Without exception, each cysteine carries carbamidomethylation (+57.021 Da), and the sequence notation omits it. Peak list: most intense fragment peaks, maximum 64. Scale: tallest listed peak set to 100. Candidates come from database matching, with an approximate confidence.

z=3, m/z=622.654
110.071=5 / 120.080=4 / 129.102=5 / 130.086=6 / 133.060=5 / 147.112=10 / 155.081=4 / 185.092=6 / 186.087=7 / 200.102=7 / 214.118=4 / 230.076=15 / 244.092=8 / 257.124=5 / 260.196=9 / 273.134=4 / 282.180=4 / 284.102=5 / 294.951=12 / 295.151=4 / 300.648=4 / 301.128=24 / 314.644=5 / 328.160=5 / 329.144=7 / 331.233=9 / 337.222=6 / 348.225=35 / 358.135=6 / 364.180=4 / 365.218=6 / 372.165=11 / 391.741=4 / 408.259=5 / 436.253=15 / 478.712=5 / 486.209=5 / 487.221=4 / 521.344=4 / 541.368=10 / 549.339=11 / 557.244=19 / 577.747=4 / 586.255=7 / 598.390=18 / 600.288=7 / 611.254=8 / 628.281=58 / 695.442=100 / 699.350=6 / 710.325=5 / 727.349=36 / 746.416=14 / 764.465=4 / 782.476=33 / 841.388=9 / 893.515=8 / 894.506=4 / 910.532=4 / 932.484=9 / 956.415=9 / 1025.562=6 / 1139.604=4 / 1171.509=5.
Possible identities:
1) YHANAAVNDQSPGPLALK [firm, 99%]
Modifications: none
Calculated mass: 1864.9432 Da
Intensity explained: 87%
Protein match: ER membrane protein complex subunit 9 (EMC9, Q9Y3B6)
Protein's organism: Homo sapiens
Measured neutral mass: 1864.940 Da
Annotated peaks:
110.071=5 = immonium H / 120.080=4 = unassigned / 129.102=5 = y1-18 / 130.086=6 = y1-17 / 133.060=5 = unassigned / 147.112=10 = y1 / 155.081=4 = internal-PG / 185.092=6 = internal-SP / 186.087=7 = internal-AN / 200.102=7 = unassigned / 214.118=4 = internal-VN / 230.076=15 = internal-ND / 244.092=8 = internal-DQ / 257.124=5 = internal-ANA / 260.196=9 = y2 / 273.134=4 = a2 / 282.180=4 = internal-PLA / 284.102=5 = unassigned / 294.951=12 = unassigned / 295.151=4 = unassigned / 300.648=4 = unassigned / 301.128=24 = b2 / 314.644=5 = b6^2 / 328.160=5 = internal-ANAA / 329.144=7 = internal-VND / 331.233=9 = y3 / 337.222=6 = unassigned / 348.225=35 = y7^2 / 358.135=6 = internal-NDQ / 364.180=4 = b7^2 / 365.218=6 = internal-PGPL / 372.165=11 = b3 / 391.741=4 = y8^2 / 408.259=5 = unassigned / 436.253=15 = internal-PGPLA / 478.712=5 = b9^2 / 486.209=5 = b4 / 487.221=4 = unassigned / 521.344=4 = unassigned / 541.368=10 = y5 / 549.339=11 = internal-PGPLAL / 557.244=19 = b5 / 577.747=4 = b11-17^2 / 586.255=7 = b11^2 / 598.390=18 = y6 / 600.288=7 = a6 / 611.254=8 = b6-17 / 628.281=58 = b6 / 695.442=100 = y7 / 699.350=6 = a7 / 710.325=5 = b7-17 / 727.349=36 = b7 / 746.416=14 = unassigned / 764.465=4 = y8-18 / 782.476=33 = y8 / 841.388=9 = b8 / 893.515=8 = unassigned / 894.506=4 = unassigned / 910.532=4 = y9 / 932.484=9 = unassigned / 956.415=9 = b9 / 1025.562=6 = y10 / 1139.604=4 = y11 / 1171.509=5 = b11.

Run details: Sample origin: Homo sapiens. Dissociation method: HCD.